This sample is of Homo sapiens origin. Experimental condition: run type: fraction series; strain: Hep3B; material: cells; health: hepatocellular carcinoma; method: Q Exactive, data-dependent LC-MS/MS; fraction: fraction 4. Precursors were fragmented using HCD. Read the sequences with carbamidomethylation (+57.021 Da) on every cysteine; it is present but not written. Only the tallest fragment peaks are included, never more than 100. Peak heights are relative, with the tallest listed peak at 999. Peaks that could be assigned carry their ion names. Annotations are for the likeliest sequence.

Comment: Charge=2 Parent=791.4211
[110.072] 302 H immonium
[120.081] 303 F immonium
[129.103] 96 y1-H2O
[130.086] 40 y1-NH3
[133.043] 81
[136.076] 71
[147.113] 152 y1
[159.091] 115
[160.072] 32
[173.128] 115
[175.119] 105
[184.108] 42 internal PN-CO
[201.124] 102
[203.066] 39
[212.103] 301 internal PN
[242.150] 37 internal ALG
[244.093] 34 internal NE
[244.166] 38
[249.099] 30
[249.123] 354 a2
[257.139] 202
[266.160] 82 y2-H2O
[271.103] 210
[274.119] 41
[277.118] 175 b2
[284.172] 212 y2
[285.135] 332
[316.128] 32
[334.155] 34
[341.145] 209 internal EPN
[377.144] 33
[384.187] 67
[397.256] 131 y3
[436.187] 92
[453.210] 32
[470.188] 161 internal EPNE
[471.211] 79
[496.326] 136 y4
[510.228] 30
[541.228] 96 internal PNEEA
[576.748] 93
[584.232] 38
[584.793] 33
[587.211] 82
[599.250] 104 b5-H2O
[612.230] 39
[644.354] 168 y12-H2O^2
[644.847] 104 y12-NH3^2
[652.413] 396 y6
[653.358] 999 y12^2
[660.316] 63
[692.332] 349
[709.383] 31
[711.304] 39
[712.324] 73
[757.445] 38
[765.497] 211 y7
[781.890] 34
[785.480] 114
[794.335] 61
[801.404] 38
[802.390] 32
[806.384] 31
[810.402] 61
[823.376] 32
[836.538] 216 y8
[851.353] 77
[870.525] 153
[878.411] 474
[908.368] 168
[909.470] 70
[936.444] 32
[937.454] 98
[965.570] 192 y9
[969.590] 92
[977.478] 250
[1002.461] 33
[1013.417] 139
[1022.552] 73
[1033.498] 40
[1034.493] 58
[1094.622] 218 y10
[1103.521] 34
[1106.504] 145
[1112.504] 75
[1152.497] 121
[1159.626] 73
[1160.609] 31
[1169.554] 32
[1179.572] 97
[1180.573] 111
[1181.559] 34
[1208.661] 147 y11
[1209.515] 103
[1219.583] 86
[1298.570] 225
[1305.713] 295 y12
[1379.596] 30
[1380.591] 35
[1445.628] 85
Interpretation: FEPNEEALGVVLHK
How sure: high
Modified residues: none
Formula: C72H112N18O22
Calculated mass: 1580.8199 Da
Explained intensity: 49%
Observed mass: 1580.828 Da
Order taken from the database: F1-E2, G9-V10
Another precursor seems to contribute: GGMEGPFGGGMENMGR, charge 2, m/z 792.32; its peaks: y1 175.119, y8 851.353, y9 908.368, y11 1152.497, y12 1209.515